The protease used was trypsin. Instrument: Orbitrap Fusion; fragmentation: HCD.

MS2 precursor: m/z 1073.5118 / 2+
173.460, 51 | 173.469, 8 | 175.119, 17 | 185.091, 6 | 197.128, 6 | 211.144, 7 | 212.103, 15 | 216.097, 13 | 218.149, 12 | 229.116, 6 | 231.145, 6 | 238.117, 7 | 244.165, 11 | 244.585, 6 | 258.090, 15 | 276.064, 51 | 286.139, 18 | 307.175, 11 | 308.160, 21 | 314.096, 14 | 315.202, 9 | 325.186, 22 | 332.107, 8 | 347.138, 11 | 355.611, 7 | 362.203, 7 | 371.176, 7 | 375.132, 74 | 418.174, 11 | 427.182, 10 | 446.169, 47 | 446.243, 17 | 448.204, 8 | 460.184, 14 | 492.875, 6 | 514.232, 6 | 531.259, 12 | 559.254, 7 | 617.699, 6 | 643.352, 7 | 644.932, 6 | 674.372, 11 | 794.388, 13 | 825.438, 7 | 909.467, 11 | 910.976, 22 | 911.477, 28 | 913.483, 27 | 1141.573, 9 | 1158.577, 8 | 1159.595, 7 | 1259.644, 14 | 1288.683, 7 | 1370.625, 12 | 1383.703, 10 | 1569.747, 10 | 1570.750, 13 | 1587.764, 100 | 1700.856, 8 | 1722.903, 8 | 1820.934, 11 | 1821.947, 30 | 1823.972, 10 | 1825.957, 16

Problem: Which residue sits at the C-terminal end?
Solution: That is lysine (K).

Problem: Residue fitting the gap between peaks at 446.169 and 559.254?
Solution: The residue mass of leucine or isoleucine (L/I) is 113.084, which matches the gap of 113.085.

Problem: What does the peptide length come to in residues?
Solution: 19 residues in total.

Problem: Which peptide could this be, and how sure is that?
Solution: C[Carbamidomethyl]DVALPC[Carbamidomethyl]ATQNELLIDDAK 99%

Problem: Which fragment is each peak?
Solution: 218.149 -> y2 +AK, 448.204 -> y4 +DD, 674.372 -> y6 +LI, 1259.644 -> y11, 1587.764 -> y14 +PC[Carbamidomethyl]A, 794.388 -> y14++, 1700.856 -> y15 +L, 276.064 -> b2 +C[Carbamidomethyl]D, 375.132 -> b3 +V, 446.169 -> b4 +A, 559.254 -> b5 +L, 1141.573 -> y10-NH3, 1569.747 -> y14-H2O, 1570.750 -> y14-NH3, 347.138 -> a3, 418.174 -> a4, 531.259 -> a5, 286.139 -> DVA internal, 371.176 -> LPC[Carbamidomethyl] internal

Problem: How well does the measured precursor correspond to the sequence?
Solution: From the calculated m/z, 1073.5114, an error of +0.4 ppm follows.

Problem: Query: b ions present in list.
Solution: b2, b3, b4 and b5.

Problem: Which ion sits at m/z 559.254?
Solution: m/z 559.254 is identified as b5, representing the first 5 residues (CDVAL), charge 1+.